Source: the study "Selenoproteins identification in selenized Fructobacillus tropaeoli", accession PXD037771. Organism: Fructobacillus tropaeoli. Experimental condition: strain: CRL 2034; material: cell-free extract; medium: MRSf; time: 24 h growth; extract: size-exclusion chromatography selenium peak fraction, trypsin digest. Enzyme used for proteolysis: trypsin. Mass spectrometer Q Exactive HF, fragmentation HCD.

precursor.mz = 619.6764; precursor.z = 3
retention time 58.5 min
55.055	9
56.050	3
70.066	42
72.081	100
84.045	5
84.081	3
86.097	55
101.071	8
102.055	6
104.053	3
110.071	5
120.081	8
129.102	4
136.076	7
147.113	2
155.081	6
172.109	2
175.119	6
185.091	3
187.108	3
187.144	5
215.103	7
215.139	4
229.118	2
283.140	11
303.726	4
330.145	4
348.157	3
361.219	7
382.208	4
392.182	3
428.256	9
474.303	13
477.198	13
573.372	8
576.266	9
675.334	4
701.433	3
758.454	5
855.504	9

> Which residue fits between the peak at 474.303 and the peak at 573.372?
It works out to 99.069, which fits valine (V) (residue mass 99.068).

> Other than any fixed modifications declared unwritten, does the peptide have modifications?
Nope.

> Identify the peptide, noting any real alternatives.
- VDIPSYEVVPGQVISVR (99%)

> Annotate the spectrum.
70.07 -> imm P, 72.08 -> imm V, 84.05 -> imm E-H2O, 86.10 -> imm L/I, 101.07 -> imm Q, 102.06 -> imm E, 136.08 -> imm Y, 155.08 -> internal PG, 172.11 -> y3-H2O 2+, 175.12 -> y1, 185.09 -> internal PS, 187.11 -> a2, 215.10 -> b2, 229.12 -> internal DI, 283.14 -> internal PGQ, 330.15 -> internal PSY-H2O, 348.16 -> internal PSY, 361.22 -> y3, 382.21 -> internal VPGQ, 392.18 -> internal YEV, 428.26 -> y8 2+, 474.30 -> y4, 477.20 -> internal PSYE, 573.37 -> y5, 576.27 -> internal PSYEV, 675.33 -> b6, 701.43 -> y6, 758.45 -> y7, 855.50 -> y8

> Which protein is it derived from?
Small ribosomal subunit protein uS4 (rpsD, A0A3F3HEL2), residues 127 to 143.